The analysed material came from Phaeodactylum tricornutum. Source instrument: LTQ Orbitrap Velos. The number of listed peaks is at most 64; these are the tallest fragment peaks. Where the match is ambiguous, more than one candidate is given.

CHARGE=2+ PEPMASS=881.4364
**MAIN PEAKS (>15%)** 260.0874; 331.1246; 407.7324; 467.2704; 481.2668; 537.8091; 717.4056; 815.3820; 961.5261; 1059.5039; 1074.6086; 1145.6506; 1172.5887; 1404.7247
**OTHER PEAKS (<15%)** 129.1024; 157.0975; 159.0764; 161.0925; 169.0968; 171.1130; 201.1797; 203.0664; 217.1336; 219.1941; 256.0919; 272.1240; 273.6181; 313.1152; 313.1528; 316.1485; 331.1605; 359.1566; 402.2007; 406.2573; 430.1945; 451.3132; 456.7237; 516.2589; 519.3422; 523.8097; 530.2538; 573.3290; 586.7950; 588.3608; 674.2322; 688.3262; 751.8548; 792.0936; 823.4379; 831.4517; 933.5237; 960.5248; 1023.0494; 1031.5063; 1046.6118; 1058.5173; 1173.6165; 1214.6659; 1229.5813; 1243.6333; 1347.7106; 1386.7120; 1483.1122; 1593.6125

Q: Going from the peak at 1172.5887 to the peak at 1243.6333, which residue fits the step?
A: A residue mass of 71.0371, that of alanine (A), matches the observed gap of 71.0446.

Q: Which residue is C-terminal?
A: A = alanine.

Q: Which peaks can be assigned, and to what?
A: [(1059.5039, "b6"), (961.5261, "b6-H3PO4"), (1074.6086, "b7-H3PO4"), (717.4056, "b4-H3PO4"), (1145.6506, "b8-H3PO4"), (1404.7247, "b11-H3PO4"), (331.1246, "int. ASDG"), (1172.5887, "b7"), (260.0874, "int. SDG"), (815.3820, "b4"), (519.3422, "b2"), (159.0764, "int. AS"), (1243.6333, "b8"), (161.0925, "y2"), (588.3608, "b3-H3PO4"), (171.1130, "int. VA"), (1031.5063, "a6"), (1347.7106, "b10-H3PO4"), (359.1566, "int. SDGV"), (1058.5173, "y11-H2O"), (129.1024, "int. GV-CO"), (203.0664, "int. SD"), (406.2573, "b1"), (157.0975, "int. GV"), (272.1240, "int. DGV")]

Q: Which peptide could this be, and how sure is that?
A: {"[+304.2054]-TLS[+79.9663]EPFIASDGVAA": "99%"}

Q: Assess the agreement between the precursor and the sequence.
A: theoretical_mz=881.4343; error=+2.4 ppm.